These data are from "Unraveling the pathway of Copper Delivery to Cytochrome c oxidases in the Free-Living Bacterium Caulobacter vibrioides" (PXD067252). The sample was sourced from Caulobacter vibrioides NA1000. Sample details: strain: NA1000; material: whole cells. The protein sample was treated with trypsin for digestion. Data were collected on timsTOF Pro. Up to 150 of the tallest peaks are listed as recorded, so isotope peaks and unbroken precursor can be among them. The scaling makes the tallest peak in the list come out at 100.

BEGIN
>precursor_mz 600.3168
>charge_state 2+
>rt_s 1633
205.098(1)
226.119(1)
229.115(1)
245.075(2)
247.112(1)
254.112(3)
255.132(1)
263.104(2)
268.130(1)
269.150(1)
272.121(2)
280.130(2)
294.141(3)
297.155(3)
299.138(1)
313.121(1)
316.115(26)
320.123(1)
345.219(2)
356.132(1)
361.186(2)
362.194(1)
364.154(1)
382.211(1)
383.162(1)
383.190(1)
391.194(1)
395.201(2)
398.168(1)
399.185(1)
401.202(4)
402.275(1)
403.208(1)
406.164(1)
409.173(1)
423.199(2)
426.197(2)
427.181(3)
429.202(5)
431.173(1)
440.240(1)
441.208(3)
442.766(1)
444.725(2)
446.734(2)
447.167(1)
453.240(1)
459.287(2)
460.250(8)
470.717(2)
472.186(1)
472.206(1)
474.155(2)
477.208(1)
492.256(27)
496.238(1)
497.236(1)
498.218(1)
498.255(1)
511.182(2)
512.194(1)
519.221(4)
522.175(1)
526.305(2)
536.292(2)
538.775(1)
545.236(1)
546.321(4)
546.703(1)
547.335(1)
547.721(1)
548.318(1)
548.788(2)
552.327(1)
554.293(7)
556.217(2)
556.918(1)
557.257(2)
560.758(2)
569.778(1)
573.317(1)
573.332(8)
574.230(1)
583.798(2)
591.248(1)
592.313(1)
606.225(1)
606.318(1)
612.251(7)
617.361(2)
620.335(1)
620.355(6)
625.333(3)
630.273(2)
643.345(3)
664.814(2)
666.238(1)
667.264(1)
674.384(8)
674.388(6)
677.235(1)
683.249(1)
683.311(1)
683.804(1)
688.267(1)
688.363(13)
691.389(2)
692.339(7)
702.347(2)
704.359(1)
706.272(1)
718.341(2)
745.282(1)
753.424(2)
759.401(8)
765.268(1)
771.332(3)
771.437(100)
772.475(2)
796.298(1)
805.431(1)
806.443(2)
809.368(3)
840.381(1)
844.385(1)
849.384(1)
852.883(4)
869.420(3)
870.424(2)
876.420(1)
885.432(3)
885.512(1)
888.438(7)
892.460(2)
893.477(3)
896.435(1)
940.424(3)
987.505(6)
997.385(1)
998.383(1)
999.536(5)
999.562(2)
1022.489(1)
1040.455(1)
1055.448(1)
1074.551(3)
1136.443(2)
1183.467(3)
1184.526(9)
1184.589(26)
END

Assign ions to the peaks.
402.275 = y(4), 459.287 = y(5) +G, 546.321 = y(6) +S, 617.361 = y(7) +A, 674.384 = y(8) +G, 771.437 = y(9) +P, 442.766 = y(10)++ +L, 999.536 = y(11) +D, 316.115 = b(3) +AED, 429.202 = b(4) +L, 753.424 = y(9)-H2O, 401.202 = a(4), 226.119 = int PGA, 383.190 = int DLPG, 441.208 = int PGASGA

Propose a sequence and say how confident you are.
AEDLPGASGALAK (confident)